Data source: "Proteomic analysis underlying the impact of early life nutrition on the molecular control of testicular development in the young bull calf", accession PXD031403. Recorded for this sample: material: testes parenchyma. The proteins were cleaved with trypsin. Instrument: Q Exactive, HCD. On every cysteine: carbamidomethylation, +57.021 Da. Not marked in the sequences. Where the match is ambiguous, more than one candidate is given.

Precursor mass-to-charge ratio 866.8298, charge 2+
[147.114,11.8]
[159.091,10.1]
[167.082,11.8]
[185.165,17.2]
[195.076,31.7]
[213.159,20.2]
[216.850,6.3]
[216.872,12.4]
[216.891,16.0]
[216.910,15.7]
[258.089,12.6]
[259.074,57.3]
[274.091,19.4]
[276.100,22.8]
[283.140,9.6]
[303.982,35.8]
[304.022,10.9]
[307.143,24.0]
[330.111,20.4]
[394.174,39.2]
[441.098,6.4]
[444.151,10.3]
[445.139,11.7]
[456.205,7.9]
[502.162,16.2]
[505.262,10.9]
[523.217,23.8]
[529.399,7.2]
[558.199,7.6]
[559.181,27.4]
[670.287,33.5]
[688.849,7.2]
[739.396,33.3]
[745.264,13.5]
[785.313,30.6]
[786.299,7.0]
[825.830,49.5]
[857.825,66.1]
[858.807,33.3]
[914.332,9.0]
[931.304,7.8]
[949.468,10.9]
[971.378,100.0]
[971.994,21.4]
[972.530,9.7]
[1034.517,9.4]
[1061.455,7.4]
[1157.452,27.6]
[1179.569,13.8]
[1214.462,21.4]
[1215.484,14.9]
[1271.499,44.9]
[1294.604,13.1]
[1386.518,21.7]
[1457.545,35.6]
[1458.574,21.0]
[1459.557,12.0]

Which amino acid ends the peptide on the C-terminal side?
K (lysine).

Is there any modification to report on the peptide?
Yes, list oxidation on M2.

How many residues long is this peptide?
15 amino acid residues.

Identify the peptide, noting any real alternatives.
QM[Oxidation]ADGGWGEDFESCK, 0.99

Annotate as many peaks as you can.
147.11 -> y1, 159.09 -> immonium W, 258.09 -> b2-H2O, 259.07 -> b2-NH3, 276.10 -> b2, 283.14 -> b3-CH4SO, 307.14 -> y2, 330.11 -> b3-NH3, 394.17 -> y3, 444.15 -> b4-H2O, 445.14 -> b4-NH3, 502.16 -> b5-NH3, 523.22 -> y4, 558.20 -> b6-H2O, 559.18 -> b6-NH3, 670.29 -> y5, 745.26 -> b7-NH3, 785.31 -> y6, 857.83 -> precursor-H2O++, 971.38 -> y8, 1157.45 -> y9, 1214.46 -> y10, 1271.50 -> y11, 1386.52 -> y12, 1457.55 -> y13

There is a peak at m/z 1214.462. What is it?
The ion observed at m/z 1214.462 is y10. It represents the last 10 residues (GWGEDFESCK), charge 1+.